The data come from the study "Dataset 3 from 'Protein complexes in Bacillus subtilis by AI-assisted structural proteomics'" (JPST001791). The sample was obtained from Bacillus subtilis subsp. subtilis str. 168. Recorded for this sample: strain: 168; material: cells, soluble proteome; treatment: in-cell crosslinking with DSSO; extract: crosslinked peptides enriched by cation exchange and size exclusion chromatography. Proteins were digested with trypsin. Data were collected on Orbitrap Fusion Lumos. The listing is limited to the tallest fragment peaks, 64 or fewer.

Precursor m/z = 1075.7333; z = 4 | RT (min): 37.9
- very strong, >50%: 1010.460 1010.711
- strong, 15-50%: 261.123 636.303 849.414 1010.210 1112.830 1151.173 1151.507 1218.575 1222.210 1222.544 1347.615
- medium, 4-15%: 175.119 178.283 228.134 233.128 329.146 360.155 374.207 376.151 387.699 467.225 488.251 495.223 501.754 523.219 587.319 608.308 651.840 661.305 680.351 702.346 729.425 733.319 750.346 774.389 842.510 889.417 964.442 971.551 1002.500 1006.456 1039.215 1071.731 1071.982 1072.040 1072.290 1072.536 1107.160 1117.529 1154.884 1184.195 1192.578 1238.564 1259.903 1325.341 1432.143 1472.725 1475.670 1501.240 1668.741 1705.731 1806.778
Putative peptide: FDPYINVDPGTMSPYQHGEVFVTDDGAETDLDLGHYER - 99%
Molecular formula: C190H271N47O66S | Calculated monoisotopic mass: 4298.9015 Da | Matched intensity: 84% | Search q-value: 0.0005 | Protein's organism: Bacillus subtilis | Precursor neutral mass: 4298.904 Da
Assigned peaks: 175.119 is y1; 228.134 is int. IN; 233.128 is int. PY-28; 261.123 is int. PY; 329.146 is int. NVD; 360.155 is b3; 374.207 is int. PYI; 376.151 is int. DPY; 387.699 is y6(2+); 467.225 is y3; 488.251 is int. PYIN; 495.223 is a4; 501.754 is y8(2+); 523.219 is b4; 587.319 is int. PYINV; 608.308 is a5; 636.303 is b5; 661.305 is y5; 702.346 is int. PYINVD; 733.319 is b6-17; 750.346 is b6; 774.389 is y6; 849.414 is b7; 889.417 is y7; 964.442 is b8; 1002.500 is y8; 1010.210 is y36(4+); 1010.460 is y36(4+) iso1; 1010.711 is y36(4+) iso2; 1112.830 is y30(3+); 1117.529 is y9; 1151.173 is y31(3+); 1151.507 is y31(3+) iso1; 1184.195 is y32(3+); 1218.575 is y10; 1222.210 is y33(3+); 1222.544 is y33(3+) iso1; 1238.564 is b22-18(2+); 1259.903 is y34(3+); 1347.615 is y11; 1432.143 is y25(2+); 1475.670 is y13; 1668.741 is y30(2+); 1705.731 is y15; 1806.778 is y16